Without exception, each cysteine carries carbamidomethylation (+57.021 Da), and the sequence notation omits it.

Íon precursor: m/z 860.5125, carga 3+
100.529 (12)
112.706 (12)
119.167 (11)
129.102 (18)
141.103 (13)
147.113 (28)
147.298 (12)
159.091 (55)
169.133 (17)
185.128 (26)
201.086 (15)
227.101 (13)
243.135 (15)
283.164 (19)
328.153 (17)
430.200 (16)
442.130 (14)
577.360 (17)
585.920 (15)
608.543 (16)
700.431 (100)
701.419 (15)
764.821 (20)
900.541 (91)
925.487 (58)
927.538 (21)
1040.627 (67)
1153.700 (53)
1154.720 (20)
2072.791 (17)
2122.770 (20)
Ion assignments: 129.102 is y1-18 | 147.113 is y1 | 185.128 is int. AL | 201.086 is int. AE | 227.101 is int. PE | 577.360 is b11^2+ | 700.431 is y6 | 900.541 is y8 | 927.538 is b9 | 1040.627 is b10 | 1153.700 is b11
Call: KTLLDVVSALLLAENVSLPETLIK
How sure: strong, 90%
Monoisotopic mass: 2578.5197 Da
Mass error: -1.6 ppm
Share of listed intensity explained: 53%
Bond coverage: 6 of 23
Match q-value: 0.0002
From protein: Small subunit processome component 20 homolog (Utp20, Q5XG71)
Position in protein: 363-386
Species: Mus musculus
Measured neutral mass: 2578.516 Da
Residues the ladder does not order: K1-A9, L12-V16, S17-L18, P19-I23

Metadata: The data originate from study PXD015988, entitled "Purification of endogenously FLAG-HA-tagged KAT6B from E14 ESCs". The sample analysed here came from Mus musculus. Conditions of this sample: strain: E14 embryonic stem cells; material: nuclear extract; genotype: endogenous N-terminal FLAG-HA-tagged Kat6b; treatment: FLAG affinity purification, bait KAT6B; extract: anti-FLAG pull-down eluate, in-gel trypsin digest. Cleavage enzyme: trypsin. Instrument: Orbitrap Fusion Lumos, HCD.